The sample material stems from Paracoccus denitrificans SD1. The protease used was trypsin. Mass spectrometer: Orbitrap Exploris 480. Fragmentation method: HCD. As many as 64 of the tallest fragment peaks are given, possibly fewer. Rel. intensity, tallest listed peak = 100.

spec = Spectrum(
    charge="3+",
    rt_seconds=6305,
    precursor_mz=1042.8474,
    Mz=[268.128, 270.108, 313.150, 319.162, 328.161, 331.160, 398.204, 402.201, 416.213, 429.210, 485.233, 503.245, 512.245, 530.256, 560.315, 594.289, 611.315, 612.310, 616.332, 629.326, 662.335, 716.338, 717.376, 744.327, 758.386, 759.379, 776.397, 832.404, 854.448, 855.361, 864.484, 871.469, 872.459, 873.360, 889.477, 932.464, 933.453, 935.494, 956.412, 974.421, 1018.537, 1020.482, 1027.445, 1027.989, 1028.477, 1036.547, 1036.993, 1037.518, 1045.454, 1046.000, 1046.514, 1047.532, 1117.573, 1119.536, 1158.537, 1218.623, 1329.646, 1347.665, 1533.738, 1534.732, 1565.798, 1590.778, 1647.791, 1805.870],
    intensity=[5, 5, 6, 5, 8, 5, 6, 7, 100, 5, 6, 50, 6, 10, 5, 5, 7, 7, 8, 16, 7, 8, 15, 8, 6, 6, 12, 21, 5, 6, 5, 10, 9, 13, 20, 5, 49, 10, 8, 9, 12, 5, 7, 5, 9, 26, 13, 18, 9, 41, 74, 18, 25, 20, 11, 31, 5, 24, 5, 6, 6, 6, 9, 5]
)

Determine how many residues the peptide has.
30 residues.

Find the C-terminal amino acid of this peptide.
Lysine, K.

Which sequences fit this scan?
{"TTQAQVFLFPSTGTGGWETAITN(+0.98)TLSPGDK": "99%"}

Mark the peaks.
270.108 (internal PGD), 313.150 (b3-H2O), 319.162 (y3), 328.161 (internal QAQ), 331.160 (b3), 398.204 (y4-H2O), 402.201 (b4), 416.213 (y4), 429.210 (internal TQAQ), 485.233 (y5-H2O), 503.245 (y5), 512.245 (b5-H2O), 530.256 (b5), 611.315 (b6-H2O), 616.332 (y6), 629.326 (b6), 717.376 (y7), 758.386 (b7-H2O), 759.379 (b7-NH3), 776.397 (b7), 832.404 (y8), 871.469 (b8-H2O), 872.459 (b8-NH3), 889.477 (b8), 933.453 (y9), 1018.537 (b9-H2O), 1036.547 (b9), 1036.993 (y21-H2O(2+)), 1046.000 (y21(2+)), 1117.573 (y11), 1119.536 (y22(2+)), 1218.623 (y12), 1329.646 (y13-H2O), 1347.665 (y13), 1533.738 (y14), 1534.732 (y14 13C), 1590.778 (y15), 1647.791 (y16), 1805.870 (y18)

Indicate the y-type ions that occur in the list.
y3, y4, y5, y6, y7, y8, y9, y11, y12, y13, y14, y15, y16, y18, y21 and y22.